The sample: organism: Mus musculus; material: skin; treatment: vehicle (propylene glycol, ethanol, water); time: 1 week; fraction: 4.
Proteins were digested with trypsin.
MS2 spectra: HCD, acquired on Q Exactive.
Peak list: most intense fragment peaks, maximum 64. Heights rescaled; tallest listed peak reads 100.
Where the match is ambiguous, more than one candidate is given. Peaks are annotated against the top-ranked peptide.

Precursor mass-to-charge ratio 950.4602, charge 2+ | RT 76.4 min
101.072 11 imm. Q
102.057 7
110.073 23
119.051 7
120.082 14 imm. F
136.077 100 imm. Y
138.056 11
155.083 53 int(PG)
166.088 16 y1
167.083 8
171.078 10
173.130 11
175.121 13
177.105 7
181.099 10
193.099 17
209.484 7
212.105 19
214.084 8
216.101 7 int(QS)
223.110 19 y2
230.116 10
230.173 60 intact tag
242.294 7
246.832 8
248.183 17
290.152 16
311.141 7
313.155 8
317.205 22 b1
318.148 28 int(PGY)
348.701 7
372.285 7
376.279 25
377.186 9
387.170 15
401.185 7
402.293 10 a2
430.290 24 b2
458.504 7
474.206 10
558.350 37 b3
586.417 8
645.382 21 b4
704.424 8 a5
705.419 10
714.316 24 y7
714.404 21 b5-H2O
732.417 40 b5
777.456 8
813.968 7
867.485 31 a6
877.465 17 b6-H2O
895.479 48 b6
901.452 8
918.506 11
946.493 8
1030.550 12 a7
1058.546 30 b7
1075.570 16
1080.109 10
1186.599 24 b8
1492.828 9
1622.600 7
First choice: (tmt)-SIQSSYYQPGYSSGF
Confidence: high, 99%
Other contenders: nothing close
Elemental formula: C84[13C]4H123N18[15N]O28
Error: +8.9 ppm
Explained intensity: 62%
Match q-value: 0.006
From protein: Keratin-associated protein 15-1 (Krtap15-1, Q9QZU5)
Position in protein: 131-145
Measured neutral mass: 1898.906 Da
Specificity: one end was not made by the enzyme